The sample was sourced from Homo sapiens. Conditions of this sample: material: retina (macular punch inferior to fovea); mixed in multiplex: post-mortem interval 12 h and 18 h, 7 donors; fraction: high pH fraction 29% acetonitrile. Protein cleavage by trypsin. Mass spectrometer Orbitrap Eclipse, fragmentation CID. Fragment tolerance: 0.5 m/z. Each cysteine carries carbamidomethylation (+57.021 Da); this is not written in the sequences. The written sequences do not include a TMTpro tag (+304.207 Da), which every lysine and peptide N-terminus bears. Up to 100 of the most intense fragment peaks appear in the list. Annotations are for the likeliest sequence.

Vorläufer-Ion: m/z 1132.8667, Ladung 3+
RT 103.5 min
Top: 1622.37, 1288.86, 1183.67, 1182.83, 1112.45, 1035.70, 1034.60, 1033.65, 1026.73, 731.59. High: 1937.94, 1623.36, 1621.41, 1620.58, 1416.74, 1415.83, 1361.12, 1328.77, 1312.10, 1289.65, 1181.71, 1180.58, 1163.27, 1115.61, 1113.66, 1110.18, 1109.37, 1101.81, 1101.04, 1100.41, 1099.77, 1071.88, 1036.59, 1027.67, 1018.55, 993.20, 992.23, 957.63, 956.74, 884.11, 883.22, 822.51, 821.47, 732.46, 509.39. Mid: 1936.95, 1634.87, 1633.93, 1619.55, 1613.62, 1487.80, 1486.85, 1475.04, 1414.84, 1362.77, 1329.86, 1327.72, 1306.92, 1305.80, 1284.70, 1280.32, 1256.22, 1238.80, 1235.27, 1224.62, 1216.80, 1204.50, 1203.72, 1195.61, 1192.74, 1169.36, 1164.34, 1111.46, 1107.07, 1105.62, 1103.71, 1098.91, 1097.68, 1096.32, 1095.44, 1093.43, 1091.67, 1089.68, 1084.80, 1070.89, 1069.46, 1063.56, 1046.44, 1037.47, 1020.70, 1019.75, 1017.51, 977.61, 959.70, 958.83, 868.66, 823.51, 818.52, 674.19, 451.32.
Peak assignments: 731.59 [b10^2], 1288.86 [b20^2], 1033.65 [y8], 1182.83 [b18^2], 956.74 [b14^2], 992.23 [b15^2], 883.22 [b13^2], 821.47 [y6], 1109.37 [b17^2], 1180.58 [y9], 509.39 [b6^2], 674.19 [y5 or b9^2], 1414.84 [y11], 1017.51 [b6], 818.52 [b12^2], 1327.72 [y10]
Candidate sequences: {"SCPRPDEAEDSSEFASFFPDFIWTVR": "90%"}
Formula: C147[13C]7H219N35[15N]2O48S
Calculated monoisotopic mass: 3395.5729 Da
Precursor error: +1.6 ppm
Source protein: Guanylate-binding protein 4 (GBP4, Q96PP9)
Organism: Homo sapiens
Precursor neutral mass: 3395.578 Da
Residues the ladder does not order: S1-D6, E7-D10, P19-D20, F21-R26